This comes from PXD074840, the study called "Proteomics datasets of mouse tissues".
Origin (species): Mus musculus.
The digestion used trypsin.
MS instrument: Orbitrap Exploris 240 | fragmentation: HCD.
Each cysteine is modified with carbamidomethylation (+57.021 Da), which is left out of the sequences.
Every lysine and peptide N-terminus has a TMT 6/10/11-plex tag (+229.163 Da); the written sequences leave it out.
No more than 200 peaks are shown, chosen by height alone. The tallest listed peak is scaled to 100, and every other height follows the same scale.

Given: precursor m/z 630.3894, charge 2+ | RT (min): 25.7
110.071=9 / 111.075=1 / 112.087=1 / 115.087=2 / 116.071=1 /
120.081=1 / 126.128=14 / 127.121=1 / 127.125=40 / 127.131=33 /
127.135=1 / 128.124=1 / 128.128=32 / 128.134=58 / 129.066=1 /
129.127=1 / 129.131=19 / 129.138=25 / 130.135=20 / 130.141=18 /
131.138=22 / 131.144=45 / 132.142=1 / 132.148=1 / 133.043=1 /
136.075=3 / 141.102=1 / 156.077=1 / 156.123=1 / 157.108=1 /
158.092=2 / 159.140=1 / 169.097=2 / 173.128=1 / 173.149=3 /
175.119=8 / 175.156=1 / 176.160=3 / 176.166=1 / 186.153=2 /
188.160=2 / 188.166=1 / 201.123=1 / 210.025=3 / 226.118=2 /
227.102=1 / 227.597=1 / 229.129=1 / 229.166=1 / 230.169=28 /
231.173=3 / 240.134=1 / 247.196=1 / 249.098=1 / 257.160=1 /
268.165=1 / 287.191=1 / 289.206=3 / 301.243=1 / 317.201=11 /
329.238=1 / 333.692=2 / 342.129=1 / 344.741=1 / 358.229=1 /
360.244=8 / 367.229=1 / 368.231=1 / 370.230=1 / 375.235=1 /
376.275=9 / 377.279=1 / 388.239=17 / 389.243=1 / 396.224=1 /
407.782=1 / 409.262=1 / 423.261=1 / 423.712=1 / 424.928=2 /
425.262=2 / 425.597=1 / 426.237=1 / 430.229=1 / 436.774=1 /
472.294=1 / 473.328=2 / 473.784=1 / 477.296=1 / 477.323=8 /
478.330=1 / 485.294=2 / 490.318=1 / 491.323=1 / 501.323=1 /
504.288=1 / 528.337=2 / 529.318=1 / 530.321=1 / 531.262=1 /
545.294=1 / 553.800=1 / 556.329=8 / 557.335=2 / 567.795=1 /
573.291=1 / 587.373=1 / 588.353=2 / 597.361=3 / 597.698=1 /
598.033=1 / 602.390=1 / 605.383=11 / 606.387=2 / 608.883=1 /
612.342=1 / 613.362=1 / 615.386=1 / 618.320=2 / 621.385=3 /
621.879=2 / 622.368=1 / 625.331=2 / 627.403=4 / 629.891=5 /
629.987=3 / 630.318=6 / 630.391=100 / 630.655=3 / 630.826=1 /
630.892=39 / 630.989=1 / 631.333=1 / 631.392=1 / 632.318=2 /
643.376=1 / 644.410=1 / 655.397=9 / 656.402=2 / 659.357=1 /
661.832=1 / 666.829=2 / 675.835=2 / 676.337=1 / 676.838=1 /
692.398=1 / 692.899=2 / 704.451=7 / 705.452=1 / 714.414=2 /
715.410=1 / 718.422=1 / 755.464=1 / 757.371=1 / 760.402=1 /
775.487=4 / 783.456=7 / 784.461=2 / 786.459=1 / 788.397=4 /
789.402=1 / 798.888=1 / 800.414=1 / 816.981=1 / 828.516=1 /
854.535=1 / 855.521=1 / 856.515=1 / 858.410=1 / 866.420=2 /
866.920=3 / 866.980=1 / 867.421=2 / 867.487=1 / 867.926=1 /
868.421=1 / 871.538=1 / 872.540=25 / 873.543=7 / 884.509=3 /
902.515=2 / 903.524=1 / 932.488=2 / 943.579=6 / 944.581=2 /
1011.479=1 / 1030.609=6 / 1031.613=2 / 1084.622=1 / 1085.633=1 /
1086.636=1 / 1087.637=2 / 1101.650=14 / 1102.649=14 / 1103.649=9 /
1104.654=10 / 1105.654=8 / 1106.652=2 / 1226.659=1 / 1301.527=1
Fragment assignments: y1 = 376.275; y2 = 477.323; y4 = 605.383; y7 = 872.540; y7++ = 436.774; b1 = 287.191; b2 = 388.239; b3 = 501.323; b5 = 655.397; b7 = 783.456; b8 = 884.509; y4-H2O = 587.373; y4-NH3 = 588.353; y7-H2O = 854.535; y7-NH3 = 855.521; b2-H2O = 370.230; a2 = 360.244; a3 = 473.328; a5 = 627.403; a7 = 755.464; parent-H2O++ = 621.385; parent-NH3++ = 621.879; parent++ = 630.391; int(GPA) = 226.118; int(IGP) = 268.165; whole tag = 230.169; reporter ion = 126.128; reporter ion = 127.121; reporter ion = 127.125; reporter ion = 127.131; reporter ion = 127.135; reporter ion = 128.124; reporter ion = 128.128; reporter ion = 128.134; reporter ion = 129.127; reporter ion = 129.131; reporter ion = 129.138; reporter ion = 130.135; reporter ion = 130.141; reporter ion = 131.138; reporter ion = 131.144; reporter ion 13C = 132.142; reporter ion 13C = 132.148; whole tag 13C = 231.173; y1 13C = 377.279; b2 13C = 389.243; y2 13C = 478.330; y4 13C = 606.387; parent++ 13C = 630.892; parent++ 13C2 = 631.392; b5 13C = 656.402; b7 13C = 784.461; y7 13C = 873.543
Candidates, best first:
- GTIGPAGTK (high)
Molecular formula: C50[13C]8H100N12[15N]2O16
Calculated monoisotopic mass: 1258.7651 Da
Error: -0.7 ppm
Explained intensity: 69%
Bonds covered: 6 of 8
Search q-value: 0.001